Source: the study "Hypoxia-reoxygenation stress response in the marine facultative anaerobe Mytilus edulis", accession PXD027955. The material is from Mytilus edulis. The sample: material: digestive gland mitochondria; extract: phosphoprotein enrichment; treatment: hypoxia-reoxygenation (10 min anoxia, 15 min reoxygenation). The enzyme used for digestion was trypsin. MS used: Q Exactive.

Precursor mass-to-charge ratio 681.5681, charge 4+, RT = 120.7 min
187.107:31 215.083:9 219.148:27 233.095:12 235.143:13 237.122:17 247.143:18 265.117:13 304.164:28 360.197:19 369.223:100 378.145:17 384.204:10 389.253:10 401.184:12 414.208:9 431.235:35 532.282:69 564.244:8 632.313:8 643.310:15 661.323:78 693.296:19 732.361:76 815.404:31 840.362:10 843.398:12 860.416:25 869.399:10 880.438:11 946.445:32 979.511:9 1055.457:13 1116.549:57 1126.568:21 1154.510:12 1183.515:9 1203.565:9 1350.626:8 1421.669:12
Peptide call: SVMTYVSAYYHAFSGAQQAETAANR - 90%
Molecular formula: C119H175N33O39S
Calculated monoisotopic mass: 2722.2446 Da
Mass error: -0.5 ppm
Matched intensity: 50%
Backbone bonds with an ion: 10 of 24
Species: Mytilus edulis
Order not fixed by the main ion series: S1-V2, M3-H11, S14-Q17, A23-R25
Interpreted peaks:
187.107 31 b2
215.083 9 internal MT-H2O
219.148 27 ?
233.095 12 internal MT
235.143 13 ?
237.122 17 internal TY-CO
247.143 18 ?
265.117 13 internal TY
304.164 28 ?
360.197 19 y3
369.223 100 ?
378.145 17 ?
384.204 10 ?
389.253 10 ?
401.184 12 b4-H2O
414.208 9 y4-NH3
431.235 35 y4
532.282 69 y5
564.244 8 b5-H2O
632.313 8 ?
643.310 15 y6-H2O
661.323 78 y6
693.296 19 ?
732.361 76 y7
815.404 31 ?
840.362 10 ?
843.398 12 y8-NH3
860.416 25 y8
869.399 10 ?
880.438 11 ?
946.445 32 ?
979.511 9 ?
1055.457 13 ?
1116.549 57 ?
1126.568 21 ?
1154.510 12 ?
1183.515 9 ?
1203.565 9 y12
1350.626 8 y13
1421.669 12 y14
Probably mixed in: FVGLMSMIDPPR, charge 2, m/z 681.85; its peaks: b2 247.143, b3 304.164, y3 369.223, y7 815.404, y8 946.445, y10 1116.549